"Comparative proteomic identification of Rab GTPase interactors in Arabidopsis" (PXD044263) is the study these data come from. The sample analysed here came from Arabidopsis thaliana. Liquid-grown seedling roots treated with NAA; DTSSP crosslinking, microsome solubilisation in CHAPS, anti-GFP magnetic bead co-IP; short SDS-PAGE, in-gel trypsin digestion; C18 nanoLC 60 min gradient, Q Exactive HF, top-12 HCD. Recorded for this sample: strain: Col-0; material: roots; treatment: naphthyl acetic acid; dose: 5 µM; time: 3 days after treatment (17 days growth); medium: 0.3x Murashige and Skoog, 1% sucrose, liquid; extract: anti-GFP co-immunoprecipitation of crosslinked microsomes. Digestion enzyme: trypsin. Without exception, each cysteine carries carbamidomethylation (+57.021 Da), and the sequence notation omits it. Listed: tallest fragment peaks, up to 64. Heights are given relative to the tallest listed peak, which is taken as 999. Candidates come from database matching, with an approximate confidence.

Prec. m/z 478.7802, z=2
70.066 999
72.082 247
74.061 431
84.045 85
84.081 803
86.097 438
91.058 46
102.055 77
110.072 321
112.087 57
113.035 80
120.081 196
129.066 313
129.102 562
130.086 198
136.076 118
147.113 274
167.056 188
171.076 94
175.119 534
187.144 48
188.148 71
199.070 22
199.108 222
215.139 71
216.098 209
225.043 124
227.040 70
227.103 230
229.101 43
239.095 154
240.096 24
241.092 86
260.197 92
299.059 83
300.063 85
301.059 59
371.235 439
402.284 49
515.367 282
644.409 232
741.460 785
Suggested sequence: TNPEIVKR
Match probability: 0.99
Molecular formula: C41H73N13O13; Precursor error: +0.8 ppm; Share of listed intensity explained: 64%; Protein match: Coatomer subunit gamma (At4g34450, Q0WW26); Position in protein: 171-178; Precursor neutral mass: 955.546 Da
Marked peaks:
70.066 999 Imm-P
72.082 247 Imm-V
74.061 431 a1
84.045 85 Imm-E-H2O
84.081 803 Imm-K-NH3
86.097 438 Imm-L/I
91.058 46 none
102.055 77 Imm-E
110.072 321 none
112.087 57 Imm-R-NH3
113.035 80 none
120.081 196 none
129.066 313 none
129.102 562 none
130.086 198 none
136.076 118 none
147.113 274 none
167.056 188 none
171.076 94 none
175.119 534 y1
187.144 48 none
188.148 71 none
199.070 22 b2-NH3
199.108 222 internal PE-CO
215.139 71 none
216.098 209 b2
225.043 124 none
227.040 70 none
227.103 230 internal PE
229.101 43 none
239.095 154 none
240.096 24 none
241.092 86 none
260.197 92 none
299.059 83 none
300.063 85 none
301.059 59 none
371.235 439 y6^2
402.284 49 y3
515.367 282 y4
644.409 232 y5
741.460 785 y6